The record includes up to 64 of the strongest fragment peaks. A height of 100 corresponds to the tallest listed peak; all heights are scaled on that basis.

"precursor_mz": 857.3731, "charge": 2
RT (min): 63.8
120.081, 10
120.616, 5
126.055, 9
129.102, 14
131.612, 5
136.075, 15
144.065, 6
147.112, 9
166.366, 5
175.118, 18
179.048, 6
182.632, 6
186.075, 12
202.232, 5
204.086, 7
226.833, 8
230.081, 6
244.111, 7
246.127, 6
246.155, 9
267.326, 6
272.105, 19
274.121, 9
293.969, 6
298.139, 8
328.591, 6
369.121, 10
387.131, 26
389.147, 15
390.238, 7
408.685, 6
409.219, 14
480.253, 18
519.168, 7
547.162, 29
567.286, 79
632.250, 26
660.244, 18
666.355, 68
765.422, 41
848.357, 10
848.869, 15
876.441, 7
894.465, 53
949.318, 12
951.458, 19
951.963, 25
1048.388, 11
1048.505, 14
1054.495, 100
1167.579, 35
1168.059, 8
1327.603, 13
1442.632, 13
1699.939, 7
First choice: C(+39.99)KDC(+57.02)LC(+57.02)EVVSAYAR
Probability correct: 75%
Also possible: something else (prob. 25%)
What each peak is: 136.075 = Y immonium, 175.118 = y1, 244.111 = a2, 246.127 = internal C(+57.02)L-CO, 246.155 = y2, 272.105 = b2, 274.121 = internal C(+57.02)L, 369.121 = b3-H2O, 387.131 = b3, 389.147 = internal DC(+57.02)L, 409.219 = y3, 480.253 = y4, 519.168 = a4, 547.162 = b4, 567.286 = y5, 632.250 = a5, 660.244 = b5, 666.355 = y6, 765.422 = y7, 848.357 = precursor-H2O++, 894.465 = y8, 949.318 = b7, 1048.388 = b8, 1054.495 = y9, 1167.579 = y10, 1327.603 = y11, 1442.632 = y12

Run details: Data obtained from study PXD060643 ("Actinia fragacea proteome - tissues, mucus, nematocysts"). The sample was obtained from Actinia fragacea. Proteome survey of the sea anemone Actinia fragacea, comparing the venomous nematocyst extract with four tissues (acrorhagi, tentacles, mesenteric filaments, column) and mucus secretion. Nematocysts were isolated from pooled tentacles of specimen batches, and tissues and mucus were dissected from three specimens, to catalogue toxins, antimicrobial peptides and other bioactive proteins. Conditions of this sample: material: nematocysts; extract: SDT buffer protein extract, trypsin digest. The protease here was trypsin. The data come from Q Exactive HF.